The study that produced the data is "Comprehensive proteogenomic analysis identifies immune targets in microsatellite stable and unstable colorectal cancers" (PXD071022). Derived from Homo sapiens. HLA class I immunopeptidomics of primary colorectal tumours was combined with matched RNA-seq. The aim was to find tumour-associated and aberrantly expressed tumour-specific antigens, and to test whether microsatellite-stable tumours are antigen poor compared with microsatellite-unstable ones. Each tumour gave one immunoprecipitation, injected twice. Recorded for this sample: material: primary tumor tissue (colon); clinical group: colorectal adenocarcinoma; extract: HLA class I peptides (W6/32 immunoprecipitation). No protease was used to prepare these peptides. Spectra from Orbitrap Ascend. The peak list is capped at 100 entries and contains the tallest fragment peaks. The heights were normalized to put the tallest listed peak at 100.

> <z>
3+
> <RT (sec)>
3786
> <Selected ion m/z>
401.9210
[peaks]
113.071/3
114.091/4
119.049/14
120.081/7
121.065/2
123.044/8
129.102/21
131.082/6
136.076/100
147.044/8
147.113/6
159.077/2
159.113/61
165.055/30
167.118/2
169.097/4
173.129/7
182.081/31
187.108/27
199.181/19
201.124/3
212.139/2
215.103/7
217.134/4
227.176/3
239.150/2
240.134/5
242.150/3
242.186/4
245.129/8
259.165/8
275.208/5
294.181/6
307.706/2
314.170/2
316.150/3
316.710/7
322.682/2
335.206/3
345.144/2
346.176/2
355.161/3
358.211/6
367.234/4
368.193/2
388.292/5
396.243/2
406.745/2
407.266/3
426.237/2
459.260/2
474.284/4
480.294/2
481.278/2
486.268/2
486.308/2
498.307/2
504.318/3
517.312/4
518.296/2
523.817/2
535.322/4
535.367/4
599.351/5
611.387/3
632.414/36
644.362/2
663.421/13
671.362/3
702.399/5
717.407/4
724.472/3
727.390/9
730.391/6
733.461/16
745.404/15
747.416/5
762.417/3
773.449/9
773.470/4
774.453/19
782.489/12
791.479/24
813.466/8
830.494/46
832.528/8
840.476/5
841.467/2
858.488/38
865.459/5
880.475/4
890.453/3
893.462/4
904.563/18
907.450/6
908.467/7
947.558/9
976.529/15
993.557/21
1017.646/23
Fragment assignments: 159.113 (a(2)+) | 187.108 (b(2)+) | 791.479 (y(6)+) | 1017.646 (y(8)+) | 129.102 (y(1)-H2O+) | 774.453 (y(6)-NH3+) | 904.563 (y(7)+) | 663.421 (y(5)+) | 120.081 (imm F) | 147.113 (y(1)+) | 294.181 (y(2)+) | 535.322 (y(4)+) | 169.097 (b(2)-H2O+) | 517.312 (y(4)-H2O+) | 407.266 (y(3)+) | 396.243 (y(6)++) | 498.307 (IQKQ internal) | 518.296 (y(4)-NH3+)
Call: SVLIQKQIFK [0.99]
Calculated monoisotopic mass: 1202.7387 Da; Precursor error: +2.1 ppm; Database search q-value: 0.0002; Source protein: Importin-7 (IPO7, O95373); Residues: 196-205; Protein's organism: Homo sapiens; Stretches of unproven order: S1-V2
Apparently also in the isolation window: GTVDVTPFIKK (3+), giving 159.077 (b(2)+) | 275.208 (y(2)+) | 388.292 (y(3)+) | 632.414 (y(5)+) | 733.461 (y(6)+) | 832.528 (y(7)+) | 947.558 (y(8)+)